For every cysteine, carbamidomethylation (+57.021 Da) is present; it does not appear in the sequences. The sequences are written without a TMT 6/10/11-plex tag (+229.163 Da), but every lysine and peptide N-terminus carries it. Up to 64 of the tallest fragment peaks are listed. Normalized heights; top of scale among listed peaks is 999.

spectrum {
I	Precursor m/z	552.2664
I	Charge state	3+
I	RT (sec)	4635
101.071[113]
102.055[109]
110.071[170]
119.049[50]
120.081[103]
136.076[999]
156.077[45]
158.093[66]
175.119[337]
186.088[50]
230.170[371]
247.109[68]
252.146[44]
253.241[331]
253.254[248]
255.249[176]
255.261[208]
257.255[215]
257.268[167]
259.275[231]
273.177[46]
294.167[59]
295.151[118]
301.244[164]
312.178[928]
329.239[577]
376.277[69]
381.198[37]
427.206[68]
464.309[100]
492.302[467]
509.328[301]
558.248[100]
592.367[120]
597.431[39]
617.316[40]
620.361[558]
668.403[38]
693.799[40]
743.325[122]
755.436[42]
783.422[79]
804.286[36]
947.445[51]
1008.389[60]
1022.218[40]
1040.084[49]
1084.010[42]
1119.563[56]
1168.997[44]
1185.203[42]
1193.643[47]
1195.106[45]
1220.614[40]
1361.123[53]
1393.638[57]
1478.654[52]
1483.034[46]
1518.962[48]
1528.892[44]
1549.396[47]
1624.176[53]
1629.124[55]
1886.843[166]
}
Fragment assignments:
175.119	y1 +R
312.178	y2 +H
427.206	y3 +N[Deamidated]
558.248	y4 +M
743.325	y6 +GQ
329.239	b1 +V
492.302	b2 +Y
620.361	b3 +Q
783.422	b4 +Y
158.093	y1-NH3
294.167	y2-H2O
295.151	y2-NH3
301.244	a1
464.309	a2
592.367	a3
186.088	internal-GQ
101.071	imm Q
102.055	imm E
110.071	imm H
136.076	imm Y
230.170	intact tag
Likeliest peptide: VYQYEGQMN[Deamidated]HR
Posterior probability: 0.99
Also possible: none found
PTMs: deamidation on N9
Calculated mass: 1653.7772 Da
Precursor error: +0.1 ppm
Cleavages seen: 9 of 10
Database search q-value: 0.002
Protein: Vitellogenin domain-containing protein (MGAL_10B060088, A0A8B6F476)
Location: 1687-1697
Taxon: Mytilus galloprovincialis
Order not shown by the fragments: G6-Q7

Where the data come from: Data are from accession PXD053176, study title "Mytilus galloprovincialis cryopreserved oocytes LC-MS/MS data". Species: Mytilus galloprovincialis. Conditions of this sample: material: oocytes; multiplexed conditions: seawater control, DMSO 1.5 M, ethylene glycol 1.5 M, each cryoprotectant with flash freezing or monitored slow freezing; fraction: 2. Digest: trypsin. Analysis was carried out on LTQ Orbitrap Elite.